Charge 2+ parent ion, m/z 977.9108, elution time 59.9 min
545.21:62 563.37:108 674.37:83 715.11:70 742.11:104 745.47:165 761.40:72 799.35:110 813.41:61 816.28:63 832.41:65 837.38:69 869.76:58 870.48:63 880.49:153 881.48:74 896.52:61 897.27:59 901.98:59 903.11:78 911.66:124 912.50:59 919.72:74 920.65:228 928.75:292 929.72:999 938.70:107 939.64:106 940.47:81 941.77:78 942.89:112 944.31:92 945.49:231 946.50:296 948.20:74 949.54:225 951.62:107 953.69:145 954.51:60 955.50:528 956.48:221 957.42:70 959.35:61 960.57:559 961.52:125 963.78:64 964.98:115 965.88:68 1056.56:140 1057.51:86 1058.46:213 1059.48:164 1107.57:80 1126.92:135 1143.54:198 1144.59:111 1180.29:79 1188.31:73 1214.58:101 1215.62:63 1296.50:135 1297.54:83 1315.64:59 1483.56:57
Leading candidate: SEGGAAWGT[Phospho]PEASQEELR
Estimated probability: 85%
Modified residues: phosphorylation on T9 | Chemical formula: C78H120N23O34P | Monoisotopic mass: 1953.8106 Da | Error: -1.8 ppm | Share of listed intensity explained: 18% | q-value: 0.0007 | Source protein: Striated muscle-specific serine/threonine-protein kinase (Speg, Q62407) | Location: 445-462 | Observed mass: 1953.807 Da | Order taken from the database: S1-E2, G3-A6, G8-T9, P10-E11, Q14-R18
Matched peaks: 928.75 [precursor-H3PO4²⁺] | 1058.46 [y9] | 1059.48 [y9+i] | 1296.50 [y11] | 799.35 [b9-H3PO4] | 742.11 [y12²⁺] | 944.31 [y8-NH3] | 1297.54 [y11+i] | 674.37 [y5] | 761.40 [y6] | 832.41 [y7] | 896.52 [b10-H3PO4] | 869.76 [y16²⁺]

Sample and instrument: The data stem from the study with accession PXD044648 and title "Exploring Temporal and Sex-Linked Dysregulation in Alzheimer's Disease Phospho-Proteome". Organism: Mus musculus. Sample conditions: material: hippocampus; time: 9 months of age; extract: TiO2-enriched phosphopeptides. The proteins had been digested by trypsin. Fragmentation was carried out by CID, with LTQ Orbitrap Elite as the instrument. The fragment scans are low resolution (about ±0.5 m/z).